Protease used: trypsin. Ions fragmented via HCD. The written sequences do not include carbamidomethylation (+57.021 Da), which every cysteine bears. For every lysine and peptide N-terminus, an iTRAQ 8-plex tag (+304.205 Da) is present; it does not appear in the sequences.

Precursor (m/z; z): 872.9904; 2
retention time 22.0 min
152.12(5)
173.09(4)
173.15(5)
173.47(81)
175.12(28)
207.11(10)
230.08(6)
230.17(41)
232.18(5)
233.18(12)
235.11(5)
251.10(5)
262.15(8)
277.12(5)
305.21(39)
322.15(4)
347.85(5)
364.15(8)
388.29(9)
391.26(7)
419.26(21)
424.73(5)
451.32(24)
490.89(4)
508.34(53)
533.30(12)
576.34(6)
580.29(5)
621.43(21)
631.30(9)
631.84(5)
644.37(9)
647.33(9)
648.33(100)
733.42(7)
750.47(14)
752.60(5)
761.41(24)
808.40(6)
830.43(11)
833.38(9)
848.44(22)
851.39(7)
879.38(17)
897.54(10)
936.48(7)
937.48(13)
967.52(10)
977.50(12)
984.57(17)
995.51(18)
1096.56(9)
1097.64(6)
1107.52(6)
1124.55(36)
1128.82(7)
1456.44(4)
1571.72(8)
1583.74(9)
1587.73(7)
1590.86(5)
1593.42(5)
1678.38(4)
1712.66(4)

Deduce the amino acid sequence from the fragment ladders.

In neutral form, the 2+ precursor at m/z 872.9904 has a mass of 1743.966 Da.

The y ladder begins at 19.018 (water plus a proton) and is read from the C-terminus:
y1 451.32: +432.30 = K(+304.21)
y2 508.34: +57.02 = G
y3 621.43: +113.09 = L/I
y4 750.47: +129.04 = E
y5 897.54: +147.07 = F
y6 984.57: +87.03 = S
y7 1097.64: +113.07 = L/I
The whole peptide (MH+) lies 647.33 above the last y ion, matching a gap that this step does not resolve

b fragments, read from the N-terminus, starting with one proton (1.007):
b1 419.26: +418.25 = N with the terminal +304.21
b2 533.30: +114.04 = N
b3 648.33: +115.03 = D
b4 761.41: +113.08 = L/I
b5 848.44: +87.03 = S
b6 995.51: +147.07 = F
b7 1124.55: +129.04 = E
MH+ - H2O - last b ion: 602.41 = a gap that this step does not resolve

The spectrum matches NNDISFEIGK, whose calculated mass is 1743.962 Da. The mass differences alone cannot distinguish L from I.

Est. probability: 99%
Peak assignments:
  207.11 int. SF-CO
  230.08 int. ND
  235.11 int. SF
  277.12 int. FE
  305.21 cleaved tag
  364.15 int. SFE
  391.26 a1
  419.26 b1
  451.32 y1
  508.34 y2
  533.30 b2
  621.43 y3
  631.30 b3-NH3
  648.33 b3
  733.42 a4
  750.47 y4
  761.41 b4
  830.43 b5-H2O
  848.44 b5
  897.54 y5
  967.52 a6
  977.50 b6-H2O
  984.57 y6
  995.51 b6
  1096.56 a7
  1097.64 y7
  1107.52 b7-NH3
  1124.55 b7